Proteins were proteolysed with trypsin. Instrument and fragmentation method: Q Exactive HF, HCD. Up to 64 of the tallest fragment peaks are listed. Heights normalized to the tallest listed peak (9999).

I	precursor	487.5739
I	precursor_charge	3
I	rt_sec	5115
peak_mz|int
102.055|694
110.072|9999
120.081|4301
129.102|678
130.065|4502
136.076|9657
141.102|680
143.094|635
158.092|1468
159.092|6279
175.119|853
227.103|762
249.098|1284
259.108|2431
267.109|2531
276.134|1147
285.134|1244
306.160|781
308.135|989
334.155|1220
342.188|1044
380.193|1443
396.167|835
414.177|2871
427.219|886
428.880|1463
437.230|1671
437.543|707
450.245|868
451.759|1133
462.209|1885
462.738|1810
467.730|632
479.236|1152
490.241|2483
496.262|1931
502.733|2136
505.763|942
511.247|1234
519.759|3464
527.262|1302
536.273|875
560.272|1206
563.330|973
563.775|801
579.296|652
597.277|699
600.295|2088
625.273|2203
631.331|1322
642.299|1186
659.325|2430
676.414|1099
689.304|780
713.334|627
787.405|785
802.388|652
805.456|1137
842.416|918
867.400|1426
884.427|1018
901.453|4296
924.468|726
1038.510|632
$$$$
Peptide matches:
* NARPGYLEHFWA, very strong
PTMs: none
Calculated monoisotopic mass: 1459.6997 Da
Peptide ends: one end was not made by the enzyme
Annotation: 102.055 (immonium E), 110.072 (immonium H), 120.081 (immonium F), 136.076 (immonium Y), 158.092 (a2), 159.092 (immonium W), 249.098 (internal-EH-H2O), 267.109 (internal-EH), 276.134 (y2), 285.134 (internal-HF), 306.160 (internal-FW-CO), 334.155 (internal-FW), 342.188 (b3), 380.193 (internal-LEH), 396.167 (internal-EHF-H2O), 414.177 (internal-EHF), 479.236 (b5-NH3), 496.262 (b5), 502.733 (y8-H2O++), 511.247 (b9-NH3++), 519.759 (b9++), 527.262 (internal-LEHF), 560.272 (internal-PGYLE), 631.331 (a6), 642.299 (b6-NH3), 659.325 (b6), 689.304 (y5), 802.388 (y6), 884.427 (b8-NH3), 901.453 (b8), 1038.510 (b9)